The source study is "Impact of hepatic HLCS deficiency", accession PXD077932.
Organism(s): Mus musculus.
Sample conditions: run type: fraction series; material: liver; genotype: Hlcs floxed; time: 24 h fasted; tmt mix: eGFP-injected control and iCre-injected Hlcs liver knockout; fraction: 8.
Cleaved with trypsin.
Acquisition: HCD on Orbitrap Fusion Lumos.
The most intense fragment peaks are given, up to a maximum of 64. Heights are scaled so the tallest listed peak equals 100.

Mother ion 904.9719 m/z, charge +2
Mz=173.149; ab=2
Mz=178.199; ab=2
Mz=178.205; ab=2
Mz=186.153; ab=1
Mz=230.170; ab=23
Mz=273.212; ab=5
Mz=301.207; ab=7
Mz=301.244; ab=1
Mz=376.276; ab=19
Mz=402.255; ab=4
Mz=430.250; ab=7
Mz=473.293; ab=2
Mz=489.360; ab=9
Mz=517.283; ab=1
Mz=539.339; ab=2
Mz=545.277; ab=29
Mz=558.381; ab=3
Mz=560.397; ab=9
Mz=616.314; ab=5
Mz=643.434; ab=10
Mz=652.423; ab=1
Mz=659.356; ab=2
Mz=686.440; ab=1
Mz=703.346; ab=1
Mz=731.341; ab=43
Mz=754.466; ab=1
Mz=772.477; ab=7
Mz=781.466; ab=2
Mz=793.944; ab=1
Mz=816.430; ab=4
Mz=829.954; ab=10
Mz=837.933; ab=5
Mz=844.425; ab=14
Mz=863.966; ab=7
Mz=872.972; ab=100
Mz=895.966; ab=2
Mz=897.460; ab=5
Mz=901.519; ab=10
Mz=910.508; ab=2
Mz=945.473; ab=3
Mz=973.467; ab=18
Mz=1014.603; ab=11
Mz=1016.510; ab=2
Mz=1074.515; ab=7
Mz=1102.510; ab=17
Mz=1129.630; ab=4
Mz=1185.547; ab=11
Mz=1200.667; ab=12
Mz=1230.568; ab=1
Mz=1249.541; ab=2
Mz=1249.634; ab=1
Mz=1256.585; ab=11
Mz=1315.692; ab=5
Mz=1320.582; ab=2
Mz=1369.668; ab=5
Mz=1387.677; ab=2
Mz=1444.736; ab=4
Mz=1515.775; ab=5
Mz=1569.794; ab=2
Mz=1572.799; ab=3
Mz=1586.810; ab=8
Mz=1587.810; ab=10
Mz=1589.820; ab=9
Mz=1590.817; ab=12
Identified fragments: 376.28 y(1) +K[TMT6plex], 489.36 y(2) +L, 560.40 y(3) +A, 301.21 b(1) +[TMT6plex]-A, 430.25 b(2) +E, 545.28 b(3) +D, 616.31 b(4) +A, 731.34 b(5) +D, 844.43 b(6) +I, 973.47 b(7) +E, 1102.51 b(8) +E, 1249.54 b(9) +M[Oxidation], 1320.58 b(10) +A, 643.43 y(4)-CH4SO, 772.48 y(5)-CH4SO, 901.52 y(6)-CH4SO, 1014.60 y(7)-CH4SO, 1129.63 y(8)-CH4SO, 1200.67 y(9)-CH4SO, 1315.69 y(10)-CH4SO, 1444.74 y(11)-CH4SO, 1185.55 b(9)-CH4SO, 1256.59 b(10)-CH4SO, 1369.67 b(11)-CH4SO, 273.21 a(1), 402.26 a(2), 517.28 a(3), 703.35 a(5), 816.43 a(6), 945.47 a(7), 1074.52 a(8), 872.97 p-CH4SO++, 895.97 p-H2O++, 230.17 cleaved tag
Candidates, best first:
1. [TMT6plex]-AEDADIEEM[Oxidation]ALK[TMT6plex] [99%]
Mods: a TMT 6/10/11-plex tag on the N-terminus, oxidation on M9 and a TMT 6/10/11-plex tag on K12 | Calculated monoisotopic mass: 1807.9279 Da | Matched intensity: 80% | Source protein: O-phosphoseryl-tRNA(Sec) selenium transferase (Sepsecs, Q6P6M7) | Protein positions: 479-490 | Residues the ladder does not order: none